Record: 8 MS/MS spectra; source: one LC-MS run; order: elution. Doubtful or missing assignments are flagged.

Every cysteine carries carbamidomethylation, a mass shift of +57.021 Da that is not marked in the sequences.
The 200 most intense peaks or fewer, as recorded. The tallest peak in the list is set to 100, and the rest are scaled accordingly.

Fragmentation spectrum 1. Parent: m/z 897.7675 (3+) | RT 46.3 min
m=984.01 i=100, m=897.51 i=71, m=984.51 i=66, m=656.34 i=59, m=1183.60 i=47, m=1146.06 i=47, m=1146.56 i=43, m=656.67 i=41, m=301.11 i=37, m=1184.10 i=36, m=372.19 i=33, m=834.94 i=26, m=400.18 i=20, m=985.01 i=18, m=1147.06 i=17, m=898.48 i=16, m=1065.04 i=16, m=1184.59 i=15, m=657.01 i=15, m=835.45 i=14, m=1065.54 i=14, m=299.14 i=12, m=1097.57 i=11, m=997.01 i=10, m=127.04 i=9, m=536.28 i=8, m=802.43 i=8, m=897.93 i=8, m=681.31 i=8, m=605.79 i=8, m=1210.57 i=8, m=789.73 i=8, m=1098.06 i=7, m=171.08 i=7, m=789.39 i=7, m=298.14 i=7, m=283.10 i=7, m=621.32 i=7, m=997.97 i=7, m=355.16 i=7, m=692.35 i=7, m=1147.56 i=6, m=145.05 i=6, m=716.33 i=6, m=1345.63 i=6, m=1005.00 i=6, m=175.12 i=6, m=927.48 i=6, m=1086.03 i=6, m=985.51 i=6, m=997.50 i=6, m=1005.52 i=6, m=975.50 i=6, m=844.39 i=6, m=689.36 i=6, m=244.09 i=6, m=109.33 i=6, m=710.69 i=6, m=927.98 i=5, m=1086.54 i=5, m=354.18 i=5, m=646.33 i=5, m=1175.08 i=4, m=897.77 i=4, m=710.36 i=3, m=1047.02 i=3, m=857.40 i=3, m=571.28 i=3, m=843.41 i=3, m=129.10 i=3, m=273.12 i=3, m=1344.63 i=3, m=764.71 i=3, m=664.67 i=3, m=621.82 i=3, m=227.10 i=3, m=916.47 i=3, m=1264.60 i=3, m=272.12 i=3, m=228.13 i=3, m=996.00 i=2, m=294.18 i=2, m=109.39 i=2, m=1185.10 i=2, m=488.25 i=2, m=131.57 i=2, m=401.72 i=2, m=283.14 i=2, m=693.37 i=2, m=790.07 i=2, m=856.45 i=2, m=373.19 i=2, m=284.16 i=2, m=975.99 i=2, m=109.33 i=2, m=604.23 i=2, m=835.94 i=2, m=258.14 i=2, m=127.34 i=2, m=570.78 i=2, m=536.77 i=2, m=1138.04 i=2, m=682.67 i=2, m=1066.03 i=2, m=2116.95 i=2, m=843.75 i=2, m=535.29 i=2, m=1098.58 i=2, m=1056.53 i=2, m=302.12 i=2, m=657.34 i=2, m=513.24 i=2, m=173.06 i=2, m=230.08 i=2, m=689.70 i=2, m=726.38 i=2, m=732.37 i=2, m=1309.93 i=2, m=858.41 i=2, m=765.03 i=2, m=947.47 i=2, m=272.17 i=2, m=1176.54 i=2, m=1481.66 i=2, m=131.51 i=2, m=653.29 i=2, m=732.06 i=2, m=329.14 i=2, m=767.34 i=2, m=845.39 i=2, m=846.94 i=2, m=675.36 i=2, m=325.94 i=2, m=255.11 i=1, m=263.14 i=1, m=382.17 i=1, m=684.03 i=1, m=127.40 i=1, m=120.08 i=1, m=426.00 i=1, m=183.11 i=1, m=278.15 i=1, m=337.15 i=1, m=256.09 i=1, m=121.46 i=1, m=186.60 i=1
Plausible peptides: no peptide assigned

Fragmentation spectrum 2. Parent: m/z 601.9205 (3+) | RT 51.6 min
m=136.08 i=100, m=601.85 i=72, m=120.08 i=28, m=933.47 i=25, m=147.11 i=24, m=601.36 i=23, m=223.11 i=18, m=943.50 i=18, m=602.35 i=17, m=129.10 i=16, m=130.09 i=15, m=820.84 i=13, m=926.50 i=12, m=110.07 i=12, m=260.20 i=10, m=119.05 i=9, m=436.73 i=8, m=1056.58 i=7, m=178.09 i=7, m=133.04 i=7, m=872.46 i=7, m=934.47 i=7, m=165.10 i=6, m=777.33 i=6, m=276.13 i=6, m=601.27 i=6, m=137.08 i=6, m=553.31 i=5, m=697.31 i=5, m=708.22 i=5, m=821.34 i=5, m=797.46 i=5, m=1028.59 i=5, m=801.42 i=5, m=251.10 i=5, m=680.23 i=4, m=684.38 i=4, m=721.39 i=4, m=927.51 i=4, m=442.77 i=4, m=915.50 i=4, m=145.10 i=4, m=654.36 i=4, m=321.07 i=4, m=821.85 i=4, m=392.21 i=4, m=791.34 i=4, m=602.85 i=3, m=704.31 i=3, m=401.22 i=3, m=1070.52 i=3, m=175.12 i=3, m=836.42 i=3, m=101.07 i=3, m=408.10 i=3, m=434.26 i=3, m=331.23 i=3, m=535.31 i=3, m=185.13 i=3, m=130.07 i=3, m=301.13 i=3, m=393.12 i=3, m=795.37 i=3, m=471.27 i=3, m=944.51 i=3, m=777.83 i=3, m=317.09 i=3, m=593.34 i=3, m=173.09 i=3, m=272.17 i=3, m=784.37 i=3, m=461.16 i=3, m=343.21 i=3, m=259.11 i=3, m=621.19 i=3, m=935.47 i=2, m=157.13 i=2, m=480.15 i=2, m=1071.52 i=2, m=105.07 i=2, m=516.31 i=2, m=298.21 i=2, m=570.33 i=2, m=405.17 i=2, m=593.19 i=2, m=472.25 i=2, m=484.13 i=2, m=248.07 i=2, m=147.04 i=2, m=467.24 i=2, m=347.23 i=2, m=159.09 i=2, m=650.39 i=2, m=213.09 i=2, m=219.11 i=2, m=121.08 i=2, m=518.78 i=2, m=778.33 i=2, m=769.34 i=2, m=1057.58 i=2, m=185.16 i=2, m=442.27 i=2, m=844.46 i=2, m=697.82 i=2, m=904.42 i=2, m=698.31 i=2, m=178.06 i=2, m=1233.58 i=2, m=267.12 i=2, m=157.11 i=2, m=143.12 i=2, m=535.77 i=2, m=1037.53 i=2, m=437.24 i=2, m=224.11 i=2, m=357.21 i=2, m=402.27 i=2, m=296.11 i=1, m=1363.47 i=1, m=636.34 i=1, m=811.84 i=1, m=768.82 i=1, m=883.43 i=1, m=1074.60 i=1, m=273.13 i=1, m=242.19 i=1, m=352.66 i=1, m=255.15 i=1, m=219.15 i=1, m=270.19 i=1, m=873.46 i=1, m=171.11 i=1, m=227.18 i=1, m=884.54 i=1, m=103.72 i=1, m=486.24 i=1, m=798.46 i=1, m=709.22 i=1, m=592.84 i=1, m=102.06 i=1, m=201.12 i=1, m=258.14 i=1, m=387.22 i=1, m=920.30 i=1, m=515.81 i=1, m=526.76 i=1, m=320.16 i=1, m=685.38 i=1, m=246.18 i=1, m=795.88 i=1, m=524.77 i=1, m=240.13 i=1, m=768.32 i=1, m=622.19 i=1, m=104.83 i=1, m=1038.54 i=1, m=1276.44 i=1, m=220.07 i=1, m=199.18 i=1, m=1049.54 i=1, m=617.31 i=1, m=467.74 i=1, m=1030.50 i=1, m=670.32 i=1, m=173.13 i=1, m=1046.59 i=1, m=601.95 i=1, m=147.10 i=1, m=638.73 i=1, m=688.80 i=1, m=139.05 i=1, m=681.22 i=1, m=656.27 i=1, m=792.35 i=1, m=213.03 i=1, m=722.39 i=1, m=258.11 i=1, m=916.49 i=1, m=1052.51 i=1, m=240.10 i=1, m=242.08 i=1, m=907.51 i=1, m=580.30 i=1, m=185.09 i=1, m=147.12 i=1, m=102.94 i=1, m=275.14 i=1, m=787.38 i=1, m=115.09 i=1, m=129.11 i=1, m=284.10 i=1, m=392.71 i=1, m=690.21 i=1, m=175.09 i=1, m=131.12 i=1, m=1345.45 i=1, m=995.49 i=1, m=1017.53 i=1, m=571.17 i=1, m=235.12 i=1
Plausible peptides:
1. YSCCYHPDWTSSIK | 0.99
Fragment assignments: {"147.11": "y1 +K", "260.20": "y2 +I", "347.23": "y3 +S", "434.26": "y4 +S", "535.31": "y5 +T", "721.39": "y6 +W", "836.42": "y7 +D", "933.47": "y8 +P", "467.24": "y8++", "1070.52": "y9 +H", "535.77": "y9++", "1233.58": "y10 +Y", "617.31": "y10++", "697.31": "y11++ +C", "777.33": "y12++ +C", "820.84": "y13++ +S", "251.10": "b2 +YS", "571.17": "b4 +CC", "129.10": "y1-H2O", "130.09": "y1-NH3", "242.19": "y2-H2O", "1052.51": "y9-H2O", "526.76": "y9-H2O++", "688.80": "y11-NH3++", "768.32": "y12-H2O++", "768.82": "y12-NH3++", "811.84": "y13-H2O++", "393.12": "b3-H2O", "223.11": "a2", "173.13": "internal SI-CO", "185.09": "internal PD-CO", "201.12": "internal SI", "213.09": "internal PD", "220.07": "internal SC-CO", "235.12": "internal HP", "248.07": "internal SC", "273.13": "internal YH-CO", "301.13": "internal YH", "321.07": "internal CC", "408.10": "internal SCC", "461.16": "internal CYH", "484.13": "internal CCY", "110.07": "imm(H)", "133.04": "imm(C(cam))", "136.08": "imm(Y)", "159.09": "imm(W)", "137.08": "imm(Y) isotope", "224.11": "a2 isotope", "467.74": "y8++ isotope", "697.82": "y11++ isotope", "698.31": "y11++ 2nd isotope", "722.39": "y6 isotope", "777.83": "y12++ isotope", "778.33": "y12++ 2nd isotope", "821.34": "y13++ isotope", "821.85": "y13++ 2nd isotope", "934.47": "y8 isotope", "935.47": "y8 2nd isotope", "1071.52": "y9 isotope"}
Apparently also in the isolation window: RIPADTFAALK, 2+, precursor 601.85. Ions: b2 270.19, y3 331.23, y4 402.27, b5 553.31, y6 650.39, b6 654.36, b7 801.42, b8 872.46, b9 943.50, y10 1046.59, b10 1056.58

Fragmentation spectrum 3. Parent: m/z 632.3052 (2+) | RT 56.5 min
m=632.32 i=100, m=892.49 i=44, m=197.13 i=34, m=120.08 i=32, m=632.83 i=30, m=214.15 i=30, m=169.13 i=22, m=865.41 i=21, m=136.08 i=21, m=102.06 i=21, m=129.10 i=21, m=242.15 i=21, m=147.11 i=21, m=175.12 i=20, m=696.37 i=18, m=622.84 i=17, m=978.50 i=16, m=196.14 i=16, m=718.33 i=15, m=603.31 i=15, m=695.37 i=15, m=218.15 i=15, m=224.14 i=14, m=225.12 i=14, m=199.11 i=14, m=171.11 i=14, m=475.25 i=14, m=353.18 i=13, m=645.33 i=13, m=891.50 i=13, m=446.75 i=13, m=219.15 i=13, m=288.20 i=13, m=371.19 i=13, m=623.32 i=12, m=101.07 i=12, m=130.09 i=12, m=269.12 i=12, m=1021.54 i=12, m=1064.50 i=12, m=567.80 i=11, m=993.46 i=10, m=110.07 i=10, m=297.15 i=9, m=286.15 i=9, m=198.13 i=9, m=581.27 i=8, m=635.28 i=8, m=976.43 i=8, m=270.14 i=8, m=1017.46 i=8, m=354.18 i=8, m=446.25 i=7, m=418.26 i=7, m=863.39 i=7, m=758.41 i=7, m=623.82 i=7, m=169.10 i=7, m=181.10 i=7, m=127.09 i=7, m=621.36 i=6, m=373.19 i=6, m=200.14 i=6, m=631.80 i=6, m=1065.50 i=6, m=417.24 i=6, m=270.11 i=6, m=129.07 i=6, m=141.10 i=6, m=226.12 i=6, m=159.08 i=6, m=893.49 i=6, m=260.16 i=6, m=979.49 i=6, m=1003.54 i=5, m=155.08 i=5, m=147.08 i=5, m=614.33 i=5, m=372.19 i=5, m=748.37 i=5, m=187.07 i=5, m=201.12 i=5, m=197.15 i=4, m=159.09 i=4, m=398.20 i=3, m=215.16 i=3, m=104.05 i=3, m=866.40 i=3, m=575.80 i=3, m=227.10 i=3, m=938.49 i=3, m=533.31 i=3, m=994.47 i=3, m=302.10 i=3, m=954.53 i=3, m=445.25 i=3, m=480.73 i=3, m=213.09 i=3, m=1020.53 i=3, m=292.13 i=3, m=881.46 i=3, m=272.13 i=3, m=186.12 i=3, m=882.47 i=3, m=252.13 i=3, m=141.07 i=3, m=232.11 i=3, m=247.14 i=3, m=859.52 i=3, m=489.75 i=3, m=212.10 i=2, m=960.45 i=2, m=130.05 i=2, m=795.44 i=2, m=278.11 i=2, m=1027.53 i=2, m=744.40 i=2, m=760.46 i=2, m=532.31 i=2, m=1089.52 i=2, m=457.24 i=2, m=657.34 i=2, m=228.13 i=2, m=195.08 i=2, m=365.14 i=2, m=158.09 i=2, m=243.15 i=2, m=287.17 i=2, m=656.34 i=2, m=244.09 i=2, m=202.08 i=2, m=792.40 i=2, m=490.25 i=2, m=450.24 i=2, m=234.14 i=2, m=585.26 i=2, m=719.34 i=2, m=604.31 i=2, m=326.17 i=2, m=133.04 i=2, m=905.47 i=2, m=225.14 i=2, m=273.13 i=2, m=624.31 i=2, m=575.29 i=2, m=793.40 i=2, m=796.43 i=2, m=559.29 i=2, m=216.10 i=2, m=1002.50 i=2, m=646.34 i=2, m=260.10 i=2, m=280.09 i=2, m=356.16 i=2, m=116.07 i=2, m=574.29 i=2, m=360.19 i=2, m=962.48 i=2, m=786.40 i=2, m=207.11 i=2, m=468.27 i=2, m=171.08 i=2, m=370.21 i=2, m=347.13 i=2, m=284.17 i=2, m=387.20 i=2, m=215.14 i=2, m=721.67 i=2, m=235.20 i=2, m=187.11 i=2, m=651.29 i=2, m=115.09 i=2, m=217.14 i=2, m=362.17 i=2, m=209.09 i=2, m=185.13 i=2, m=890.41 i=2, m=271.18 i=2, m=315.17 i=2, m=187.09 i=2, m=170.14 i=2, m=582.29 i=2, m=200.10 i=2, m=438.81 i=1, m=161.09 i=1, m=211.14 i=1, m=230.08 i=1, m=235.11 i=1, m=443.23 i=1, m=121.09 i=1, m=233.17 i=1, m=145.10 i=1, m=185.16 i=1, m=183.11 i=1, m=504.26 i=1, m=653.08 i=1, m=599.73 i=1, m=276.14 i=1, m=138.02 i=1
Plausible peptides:
1. VFGPDLCPGSSK | 0.90
Fragment assignments: {"147.11": "y1 +K", "234.14": "y2 +S", "475.25": "y5 +PGS", "635.28": "y6 +C", "748.37": "y7 +L", "863.39": "y8 +D", "960.45": "y9 +P", "480.73": "y9++", "1017.46": "y10 +G", "247.14": "b2 +VF", "129.10": "y1-H2O", "130.09": "y1-NH3", "360.19": "y4-H2O", "457.24": "y5-H2O", "219.15": "a2", "120.08": "imm(F)", "133.04": "imm(C(cam))", "121.09": "imm(F) isotope"}

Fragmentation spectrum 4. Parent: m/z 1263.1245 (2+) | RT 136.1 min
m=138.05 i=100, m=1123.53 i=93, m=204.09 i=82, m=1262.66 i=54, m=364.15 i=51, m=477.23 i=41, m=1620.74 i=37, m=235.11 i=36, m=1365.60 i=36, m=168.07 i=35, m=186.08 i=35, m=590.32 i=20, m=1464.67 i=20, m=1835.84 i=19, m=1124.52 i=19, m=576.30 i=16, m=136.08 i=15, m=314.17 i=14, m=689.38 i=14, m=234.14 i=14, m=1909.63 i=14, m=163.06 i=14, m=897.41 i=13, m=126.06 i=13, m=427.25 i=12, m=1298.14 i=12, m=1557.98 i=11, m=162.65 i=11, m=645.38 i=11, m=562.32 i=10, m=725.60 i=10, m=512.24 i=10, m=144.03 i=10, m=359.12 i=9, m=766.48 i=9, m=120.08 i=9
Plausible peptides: unknown

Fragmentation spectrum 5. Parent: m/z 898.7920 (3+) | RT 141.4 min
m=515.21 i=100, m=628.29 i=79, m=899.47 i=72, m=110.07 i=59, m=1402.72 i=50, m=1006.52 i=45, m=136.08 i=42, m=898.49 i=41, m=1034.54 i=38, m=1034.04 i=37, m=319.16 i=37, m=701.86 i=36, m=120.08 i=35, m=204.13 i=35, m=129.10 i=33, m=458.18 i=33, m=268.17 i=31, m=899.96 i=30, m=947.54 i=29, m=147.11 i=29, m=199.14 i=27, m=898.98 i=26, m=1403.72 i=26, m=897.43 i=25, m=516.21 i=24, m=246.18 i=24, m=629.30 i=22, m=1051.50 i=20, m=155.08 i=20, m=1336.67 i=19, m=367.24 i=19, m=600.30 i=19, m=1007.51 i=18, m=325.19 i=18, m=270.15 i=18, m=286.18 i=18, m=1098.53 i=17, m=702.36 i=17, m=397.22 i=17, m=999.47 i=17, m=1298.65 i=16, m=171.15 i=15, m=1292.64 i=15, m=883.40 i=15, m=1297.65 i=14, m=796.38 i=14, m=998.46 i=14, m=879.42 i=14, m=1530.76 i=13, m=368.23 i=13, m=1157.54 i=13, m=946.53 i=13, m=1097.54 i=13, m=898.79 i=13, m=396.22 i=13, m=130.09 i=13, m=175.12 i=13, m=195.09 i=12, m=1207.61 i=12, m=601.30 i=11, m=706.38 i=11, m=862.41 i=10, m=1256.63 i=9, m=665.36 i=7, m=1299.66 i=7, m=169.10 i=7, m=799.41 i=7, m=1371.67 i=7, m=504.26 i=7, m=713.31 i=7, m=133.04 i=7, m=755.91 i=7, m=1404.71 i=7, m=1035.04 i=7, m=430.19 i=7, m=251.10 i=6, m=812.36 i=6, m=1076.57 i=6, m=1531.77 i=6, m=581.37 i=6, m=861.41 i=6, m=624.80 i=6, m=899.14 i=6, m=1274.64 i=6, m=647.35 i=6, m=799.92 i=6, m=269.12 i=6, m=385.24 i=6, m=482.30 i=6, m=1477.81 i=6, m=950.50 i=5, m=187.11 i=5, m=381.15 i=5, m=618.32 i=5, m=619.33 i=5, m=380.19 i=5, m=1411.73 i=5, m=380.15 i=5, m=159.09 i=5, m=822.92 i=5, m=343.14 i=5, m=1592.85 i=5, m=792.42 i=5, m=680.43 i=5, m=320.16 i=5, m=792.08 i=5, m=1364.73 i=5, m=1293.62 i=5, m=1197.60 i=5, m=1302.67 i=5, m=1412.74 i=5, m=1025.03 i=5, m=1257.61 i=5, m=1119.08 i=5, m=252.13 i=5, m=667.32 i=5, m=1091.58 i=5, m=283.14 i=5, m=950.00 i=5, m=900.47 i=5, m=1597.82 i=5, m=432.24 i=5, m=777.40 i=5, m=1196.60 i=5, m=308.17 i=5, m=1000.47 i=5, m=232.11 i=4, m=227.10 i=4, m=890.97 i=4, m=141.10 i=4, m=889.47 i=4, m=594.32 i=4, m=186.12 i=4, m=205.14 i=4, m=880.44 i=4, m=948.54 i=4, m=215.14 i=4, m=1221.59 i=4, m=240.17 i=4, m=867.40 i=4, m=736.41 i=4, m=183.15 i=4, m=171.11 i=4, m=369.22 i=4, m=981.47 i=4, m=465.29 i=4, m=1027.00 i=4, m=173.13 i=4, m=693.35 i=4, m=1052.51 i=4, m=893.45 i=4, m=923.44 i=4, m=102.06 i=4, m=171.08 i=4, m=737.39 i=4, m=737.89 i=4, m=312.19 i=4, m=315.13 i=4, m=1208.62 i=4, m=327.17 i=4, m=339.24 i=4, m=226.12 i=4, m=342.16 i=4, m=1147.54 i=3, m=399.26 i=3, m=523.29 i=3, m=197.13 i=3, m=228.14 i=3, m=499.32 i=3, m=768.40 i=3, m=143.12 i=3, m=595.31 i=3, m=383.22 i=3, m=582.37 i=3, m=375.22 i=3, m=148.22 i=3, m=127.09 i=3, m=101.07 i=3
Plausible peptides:
1. (ac)-MFHGIPATPGIGAPGNKPELYEEVK | 0.99
Fragment assignments: {"147.11": "y1 +K", "246.18": "y2 +V", "375.22": "y3 +E", "504.26": "y4 +E", "667.32": "y5 +Y", "1006.52": "y8 +PEL", "1402.72": "y12", "701.86": "y12++", "737.39": "y13++ +A", "1530.76": "y14 +G", "950.00": "y18++", "1034.04": "y20++ +PA", "1119.08": "y22++ +GI", "792.08": "y23+++ +H", "458.18": "b3 +(ac)-MFH", "515.21": "b4 +G", "628.29": "b5 +I", "796.38": "b7 +PA", "1051.50": "b10 +TPG", "1221.59": "b12 +IG", "1292.64": "b13 +A", "893.45": "b18++", "1274.64": "b24++", "129.10": "y1-H2O", "130.09": "y1-NH3", "693.35": "y12-NH3++", "890.97": "y17-NH3++", "1025.03": "y20-H2O++", "879.42": "b8-H2O", "1371.67": "b14-H2O", "430.19": "a3", "600.30": "a5", "898.79": "parent+++", "127.09": "internal PG-CO", "141.10": "internal PA-CO", "143.12": "internal GI-CO", "155.08": "internal PG", "169.10": "internal PA", "171.11": "internal GI", "195.09": "internal HG", "226.12": "internal GAP", "227.10": "internal PE", "252.13": "internal PAT-H2O", "268.17": "internal GIP", "269.12": "internal PGN", "270.15": "internal PAT", "283.14": "internal GAPG", "308.17": "internal HGI", "325.19": "internal PGIG", "342.16": "internal FHG", "396.22": "internal PGIGA", "397.22": "internal PGNK", "102.06": "imm(E)", "110.07": "imm(H)", "120.08": "imm(F)", "136.08": "imm(Y)", "516.21": "b4 isotope", "601.30": "a5 isotope", "629.30": "b5 isotope", "702.36": "y12++ isotope", "737.89": "y13++ isotope", "792.42": "y23+++ isotope", "950.50": "y18++ isotope", "1052.51": "b10 isotope", "1403.72": "y12 isotope", "1531.77": "y14 isotope"}

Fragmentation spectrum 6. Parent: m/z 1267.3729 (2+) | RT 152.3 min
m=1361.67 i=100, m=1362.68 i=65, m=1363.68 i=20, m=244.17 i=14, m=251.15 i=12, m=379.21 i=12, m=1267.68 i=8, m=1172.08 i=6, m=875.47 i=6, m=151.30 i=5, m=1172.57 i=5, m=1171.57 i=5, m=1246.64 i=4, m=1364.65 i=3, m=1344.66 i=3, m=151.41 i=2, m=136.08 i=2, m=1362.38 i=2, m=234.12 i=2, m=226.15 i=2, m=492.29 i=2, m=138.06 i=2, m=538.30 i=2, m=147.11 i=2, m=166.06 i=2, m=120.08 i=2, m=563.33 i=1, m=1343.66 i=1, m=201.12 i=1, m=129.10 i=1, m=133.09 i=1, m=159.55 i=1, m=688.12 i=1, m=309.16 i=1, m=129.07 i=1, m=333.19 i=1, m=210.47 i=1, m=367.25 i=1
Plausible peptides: unassigned

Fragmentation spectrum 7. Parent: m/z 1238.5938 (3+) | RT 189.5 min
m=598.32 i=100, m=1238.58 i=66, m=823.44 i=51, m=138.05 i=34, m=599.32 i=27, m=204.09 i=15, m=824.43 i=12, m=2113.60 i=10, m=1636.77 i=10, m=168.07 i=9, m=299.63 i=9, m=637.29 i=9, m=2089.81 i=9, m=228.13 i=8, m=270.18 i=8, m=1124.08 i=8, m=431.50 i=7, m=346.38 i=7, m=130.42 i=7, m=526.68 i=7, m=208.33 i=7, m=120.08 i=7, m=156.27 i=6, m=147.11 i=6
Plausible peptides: no confident match

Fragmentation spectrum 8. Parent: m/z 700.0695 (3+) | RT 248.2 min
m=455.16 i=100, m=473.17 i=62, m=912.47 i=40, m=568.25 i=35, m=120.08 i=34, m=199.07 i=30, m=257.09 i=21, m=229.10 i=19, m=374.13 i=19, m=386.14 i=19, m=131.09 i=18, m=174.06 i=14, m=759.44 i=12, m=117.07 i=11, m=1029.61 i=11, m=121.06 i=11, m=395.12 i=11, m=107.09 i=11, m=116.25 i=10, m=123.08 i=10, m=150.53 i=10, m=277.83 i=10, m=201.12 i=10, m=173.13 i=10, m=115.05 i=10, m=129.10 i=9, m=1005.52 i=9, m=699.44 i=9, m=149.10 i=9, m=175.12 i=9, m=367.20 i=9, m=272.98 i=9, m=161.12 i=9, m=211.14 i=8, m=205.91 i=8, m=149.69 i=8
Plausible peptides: unassigned

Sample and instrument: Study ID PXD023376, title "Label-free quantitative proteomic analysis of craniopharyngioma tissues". organism=Homo sapiens. Experimental condition: material: tumor tissue; clinical group: adamantinomatous craniopharyngioma. Proteins were cut into peptides with trypsin. Fragmentation by HCD; spectra measured on Q Exactive Plus.